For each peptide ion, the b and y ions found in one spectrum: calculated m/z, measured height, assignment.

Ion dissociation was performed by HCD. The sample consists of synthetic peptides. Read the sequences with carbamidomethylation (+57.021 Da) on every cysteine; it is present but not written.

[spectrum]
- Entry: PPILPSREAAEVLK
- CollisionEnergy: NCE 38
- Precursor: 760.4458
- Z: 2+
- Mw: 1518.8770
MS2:
1422.832 → 450 y13
1373.779 → 80 b13
1325.779 → 230 y12
1260.695 → 300 b12
1212.695 → 420 y11
1161.626 → 999 b11
1099.611 → 999 y10
1032.584 → 80 b10
1002.558 → 50 y9
961.547 → 50 b9
890.509 → 30 b8
711.919 → 330 y13++
687.393 → 70 b13++
663.393 → 50 y12++
630.851 → 290 b12++
630.382 → 30 y6
606.851 → 30 y11++
581.317 → 819 b11++
559.345 → 40 y5
550.309 → 30 y10++
516.795 → 110 b10++
488.308 → 50 y4
421.281 → 509 b4
359.265 → 130 y3
308.197 → 589 b3
260.197 → 549 y2
195.113 → 200 b2
147.113 → 739 y1

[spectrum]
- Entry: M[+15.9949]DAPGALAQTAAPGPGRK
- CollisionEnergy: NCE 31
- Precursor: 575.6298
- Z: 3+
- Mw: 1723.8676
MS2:
1166.664 → 20 y12
1053.580 → 100 y11
982.543 → 110 y10
871.398 → 20 b9
854.484 → 170 y9
789.423 → 40 y17++
753.437 → 170 y8
743.339 → 50 b8
731.910 → 140 y16++
696.391 → 999 y15++
682.399 → 240 y7
672.302 → 90 b7
647.865 → 90 y14++
619.354 → 30 y13++
611.362 → 809 y6
583.836 → 50 y12++
559.218 → 60 b6
527.294 → 40 y11++
514.310 → 60 y5
491.775 → 20 y10++
457.288 → 50 y4
427.746 → 20 y9++
341.703 → 50 y7++
334.107 → 450 b3
306.185 → 240 y6++
263.070 → 500 b2

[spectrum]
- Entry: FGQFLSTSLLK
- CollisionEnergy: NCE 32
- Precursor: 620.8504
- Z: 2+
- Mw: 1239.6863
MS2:
1093.625 → 222 y10
1036.604 → 74 y9
908.545 → 777 y8
781.388 → 12 b7
761.477 → 740 y7
648.393 → 999 y6
593.308 → 49 b5
561.361 → 247 y5
518.805 → 25 y9++
480.224 → 148 b4
460.313 → 148 y4
381.242 → 12 y7++
373.281 → 123 y3
333.156 → 863 b3
260.197 → 370 y2
205.097 → 308 b2
147.113 → 321 y1

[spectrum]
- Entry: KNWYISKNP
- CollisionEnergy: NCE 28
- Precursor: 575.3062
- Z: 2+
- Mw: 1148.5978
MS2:
1034.542 → 257 b8
1021.510 → 157 y8
920.499 → 685 b7
907.467 → 185 y7
792.404 → 342 b6
721.388 → 100 y6
705.372 → 371 b5
592.288 → 143 b4
517.775 → 956 b8++
460.753 → 57 b7++
445.241 → 185 y4
429.224 → 100 b3
358.208 → 71 y3
243.145 → 100 b2
230.114 → 357 y2
116.071 → 999 y1

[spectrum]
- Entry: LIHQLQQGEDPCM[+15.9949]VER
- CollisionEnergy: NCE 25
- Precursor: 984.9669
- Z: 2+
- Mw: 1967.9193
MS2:
1794.815 → 60 b15
1605.700 → 140 y13
1477.641 → 250 y12
1364.557 → 210 y11
1236.498 → 150 y10
1162.585 → 579 b10
1108.440 → 210 y9
1047.558 → 50 b9
928.425 → 140 y15++
922.376 → 120 y7
871.883 → 999 y14++
861.494 → 150 b7
807.349 → 739 y6
803.353 → 40 y13++
733.436 → 240 b6
605.377 → 290 b5
492.293 → 210 b4
364.234 → 240 b3
175.119 → 60 y1

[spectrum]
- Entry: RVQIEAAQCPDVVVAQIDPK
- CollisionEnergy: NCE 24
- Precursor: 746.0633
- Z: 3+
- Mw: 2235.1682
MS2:
1565.810 → 10 b14
1468.746 → 20 y13
1466.742 → 30 b13
1367.674 → 50 b12
1340.688 → 130 y12
1268.605 → 80 b11
1180.657 → 999 y11
1083.604 → 80 y10
1056.526 → 729 b9
997.012 → 10 b18++
968.578 → 120 y9
939.499 → 60 b17++
896.495 → 929 b8
882.957 → 30 b16++
870.435 → 10 y16++
869.509 → 679 y8
818.927 → 50 b15++
805.914 → 10 y15++
783.409 → 80 b14++
770.441 → 749 y7
768.436 → 450 b7
734.877 → 110 y13++
733.875 → 210 b13++
697.399 → 420 b6
684.340 → 370 b12++
671.372 → 869 y6
670.848 → 450 y12++
634.806 → 230 b11++
626.362 → 310 b5
600.335 → 150 y5
590.832 → 629 y11++
528.766 → 709 b9++
497.319 → 110 b4
472.277 → 70 y4
448.751 → 250 b8++
435.258 → 20 y8++
385.724 → 50 y7++
384.722 → 330 b7++
384.235 → 60 b3
359.193 → 150 y3
349.203 → 160 b6++
313.685 → 40 b5++
256.177 → 20 b2
244.166 → 470 y2
147.113 → 20 y1

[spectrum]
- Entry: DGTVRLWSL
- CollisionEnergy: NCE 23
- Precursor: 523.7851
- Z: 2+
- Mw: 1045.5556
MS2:
915.468 → 500 b8
874.515 → 70 y7
828.436 → 999 b7
773.467 → 330 y6
674.398 → 290 y5
642.357 → 260 b6
529.273 → 140 b5
518.297 → 30 y4
458.238 → 240 b8++
437.761 → 70 y7++
414.722 → 70 b7++
405.213 → 110 y3
373.172 → 20 b4
274.103 → 160 b3
219.134 → 929 y2
173.056 → 60 b2
132.102 → 360 y1

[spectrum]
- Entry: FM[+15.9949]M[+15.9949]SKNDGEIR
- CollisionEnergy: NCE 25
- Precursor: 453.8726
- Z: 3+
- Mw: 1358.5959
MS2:
918.464 → 20 y8
703.337 → 190 y6
657.273 → 80 b5
606.771 → 649 y10++
589.294 → 250 y5
536.707 → 50 b9++
533.253 → 999 y9++
529.179 → 50 b4
474.267 → 430 y4
472.186 → 20 b8++
459.736 → 160 y8++
443.675 → 210 b7++
442.146 → 40 b3
417.246 → 90 y3
416.220 → 60 y7++
386.162 → 50 b6++
352.172 → 40 y6++
329.140 → 40 b5++
295.151 → 20 y5++
295.111 → 170 b2
288.203 → 290 y2
175.119 → 70 y1